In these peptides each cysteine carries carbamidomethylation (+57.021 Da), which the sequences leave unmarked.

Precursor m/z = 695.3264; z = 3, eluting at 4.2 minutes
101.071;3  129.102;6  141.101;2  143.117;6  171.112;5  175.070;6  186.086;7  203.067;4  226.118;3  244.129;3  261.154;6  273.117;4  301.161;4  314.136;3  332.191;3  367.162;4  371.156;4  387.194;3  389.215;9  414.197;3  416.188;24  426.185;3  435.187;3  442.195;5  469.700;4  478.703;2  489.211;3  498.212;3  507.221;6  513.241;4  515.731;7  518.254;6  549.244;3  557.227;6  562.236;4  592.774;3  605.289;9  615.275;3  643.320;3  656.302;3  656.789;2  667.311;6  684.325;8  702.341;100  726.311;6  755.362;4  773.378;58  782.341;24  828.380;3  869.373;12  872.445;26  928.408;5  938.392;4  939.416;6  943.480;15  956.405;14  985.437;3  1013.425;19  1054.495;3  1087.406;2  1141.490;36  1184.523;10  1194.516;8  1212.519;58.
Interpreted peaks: 261.154 (y2), 332.191 (y3), 389.215 (y4), 518.254 (y5), 605.289 (y6), 702.341 (y7), 773.378 (y8), 387.194 (y8(2+)), 872.445 (y9), 943.480 (y10), 203.067 (b2), 416.188 (b4), 513.241 (b5), 667.311 (b7), 782.341 (b8), 869.373 (b9), 435.187 (b9(2+)), 956.405 (b10), 478.703 (b10(2+)), 1013.425 (b11), 507.221 (b11(2+)), 1141.490 (b12), 1212.519 (b13), 656.302 (b14(2+)), 129.102 (y1-H2O), 244.129 (y2-NH3), 684.325 (y7-H2O), 755.362 (y8-H2O), 426.185 (b9-H2O(2+)), 938.392 (b10-H2O), 469.700 (b10-H2O(2+)), 498.212 (b11-H2O(2+)), 562.236 (b12-H2O(2+)), 1194.516 (b13-H2O), 175.070 (a2), 928.408 (a10), 985.437 (a11), 1184.523 (a13), 143.117 (internal AV-CO), 171.112 (internal AV), 186.086 (internal GQ), 273.117 (internal SGQ), 301.161 (internal SGR), 314.136 (internal PSE), 367.162 (internal PPGD), 371.156 (internal PSEG), 442.195 (internal PSEGA), 101.071 (imm Q)
Putative peptide: DSGRPPGDSSGQAVAPSEGANK (99%)
Explained intensity: 91%; Cleavages seen: 17 of 21; Precursor neutral mass: 2082.957 Da

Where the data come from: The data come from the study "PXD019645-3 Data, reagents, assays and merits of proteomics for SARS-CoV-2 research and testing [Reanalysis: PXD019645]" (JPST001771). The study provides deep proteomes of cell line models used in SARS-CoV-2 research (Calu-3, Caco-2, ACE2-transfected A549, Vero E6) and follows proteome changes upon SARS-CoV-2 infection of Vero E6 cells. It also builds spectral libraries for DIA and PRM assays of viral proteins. Conditions of this sample: material: cells. The digest was prepared with trypsin. The instrument was Orbitrap Fusion Lumos.